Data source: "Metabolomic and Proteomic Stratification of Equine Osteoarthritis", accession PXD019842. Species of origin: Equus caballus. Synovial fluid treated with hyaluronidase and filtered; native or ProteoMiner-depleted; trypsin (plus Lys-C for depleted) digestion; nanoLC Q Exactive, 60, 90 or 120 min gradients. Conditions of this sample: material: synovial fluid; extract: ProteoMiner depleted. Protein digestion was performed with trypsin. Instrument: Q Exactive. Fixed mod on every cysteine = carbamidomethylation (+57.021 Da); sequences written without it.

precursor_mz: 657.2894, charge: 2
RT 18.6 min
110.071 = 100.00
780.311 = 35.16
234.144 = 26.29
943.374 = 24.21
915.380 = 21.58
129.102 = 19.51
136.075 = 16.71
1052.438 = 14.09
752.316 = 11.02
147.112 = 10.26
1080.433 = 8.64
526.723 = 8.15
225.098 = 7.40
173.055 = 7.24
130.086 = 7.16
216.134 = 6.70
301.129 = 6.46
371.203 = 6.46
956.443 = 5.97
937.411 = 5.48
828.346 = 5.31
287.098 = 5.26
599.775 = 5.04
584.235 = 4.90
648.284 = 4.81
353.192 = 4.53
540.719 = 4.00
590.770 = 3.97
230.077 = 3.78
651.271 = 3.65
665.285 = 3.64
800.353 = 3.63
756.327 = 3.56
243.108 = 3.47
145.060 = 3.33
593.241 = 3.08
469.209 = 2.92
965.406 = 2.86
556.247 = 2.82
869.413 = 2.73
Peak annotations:
147.112 → y1 +K
234.144 → y2 +S
371.203 → y3 +H
756.327 → y6 +AE(na)Y
869.413 → y7 +L
956.443 → y8 +S
599.775 → y12++
173.055 → b2 +DG
230.077 → b3 +G
287.098 → b4 +G
780.311 → b9
943.374 → b10 +Y
1080.433 → b11 +H
540.719 → b11++
584.235 → b12++ +S
129.102 → y1-H2O
130.086 → y1-NH3
216.134 → y2-H2O
353.192 → y3-H2O
590.770 → y12-H2O++
145.060 → a2
752.316 → a9
915.380 → a10
1052.438 → a11
648.284 → prec-H2O++
225.098 → internal HS
243.108 → internal GGGA
301.129 → internal YH
110.071 → imm(H)
136.075 → imm(Y)
Candidate sequences:
1. DGGGASLAEYHSK plus a sodium ion in place of a proton (+21.982 Da), site not determined (fairly high)
Protein: Apolipoprotein A-I (APOA1, A0A9L0RR06); Residues: 191-203; Species: Equus caballus